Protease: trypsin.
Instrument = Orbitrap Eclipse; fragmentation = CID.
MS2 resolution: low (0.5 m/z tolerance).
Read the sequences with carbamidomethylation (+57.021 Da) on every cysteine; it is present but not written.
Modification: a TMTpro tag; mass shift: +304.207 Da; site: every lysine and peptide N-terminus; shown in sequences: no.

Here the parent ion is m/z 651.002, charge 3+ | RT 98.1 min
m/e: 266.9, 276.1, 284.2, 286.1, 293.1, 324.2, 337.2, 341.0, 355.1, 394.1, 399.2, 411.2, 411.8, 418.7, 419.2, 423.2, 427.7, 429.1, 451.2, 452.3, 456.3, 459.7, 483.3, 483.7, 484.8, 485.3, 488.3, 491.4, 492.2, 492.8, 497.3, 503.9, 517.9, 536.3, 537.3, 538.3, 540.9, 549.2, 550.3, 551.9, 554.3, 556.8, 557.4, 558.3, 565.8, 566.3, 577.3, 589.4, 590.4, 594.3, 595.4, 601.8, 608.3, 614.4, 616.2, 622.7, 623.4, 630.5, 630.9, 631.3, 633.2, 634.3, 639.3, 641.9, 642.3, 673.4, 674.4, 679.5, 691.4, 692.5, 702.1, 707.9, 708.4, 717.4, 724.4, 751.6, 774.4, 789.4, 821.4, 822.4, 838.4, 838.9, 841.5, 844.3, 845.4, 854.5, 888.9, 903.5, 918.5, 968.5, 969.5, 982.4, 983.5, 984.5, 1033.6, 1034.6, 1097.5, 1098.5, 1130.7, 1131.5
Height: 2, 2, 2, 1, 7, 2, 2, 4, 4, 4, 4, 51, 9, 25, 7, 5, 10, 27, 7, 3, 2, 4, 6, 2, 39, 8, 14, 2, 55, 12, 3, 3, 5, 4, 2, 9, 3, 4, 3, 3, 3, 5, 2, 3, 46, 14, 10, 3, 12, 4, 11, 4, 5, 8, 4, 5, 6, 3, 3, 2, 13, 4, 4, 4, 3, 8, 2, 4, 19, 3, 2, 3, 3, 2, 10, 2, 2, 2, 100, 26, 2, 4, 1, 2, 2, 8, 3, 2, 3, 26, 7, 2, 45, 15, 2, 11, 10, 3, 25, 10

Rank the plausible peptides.
LTATYEFPWDFTR
Estimated confidence: 0.99

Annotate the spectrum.
y2 at 276.1, y6++ at 411.2, y3 at 423.2, b5++ at 427.7, y7++ at 484.8, a2 at 491.4, b6++ at 492.2, y4 at 538.3, y8++ at 549.2, b7++ at 565.8, b3 at 590.4, y9++ at 630.9, b4-H2O at 673.4, b4-H2O isotope at 674.4, b4 at 691.4, b4 isotope at 692.5, y5 at 724.4, y6 at 821.4, y6 isotope at 822.4, b5 at 854.5, y7 at 968.5, y7 isotope at 969.5, b6 at 983.5, b6 isotope at 984.5, y8 at 1097.5, y8 isotope at 1098.5, b7 at 1130.7, b7 isotope at 1131.5

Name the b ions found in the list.
b3, b4, b5, b6 and b7.

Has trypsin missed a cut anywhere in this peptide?
No missed cleavages.

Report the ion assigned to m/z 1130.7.
m/z 1130.7 = b7; the first 7 residues (LTATYEF), charge 1+.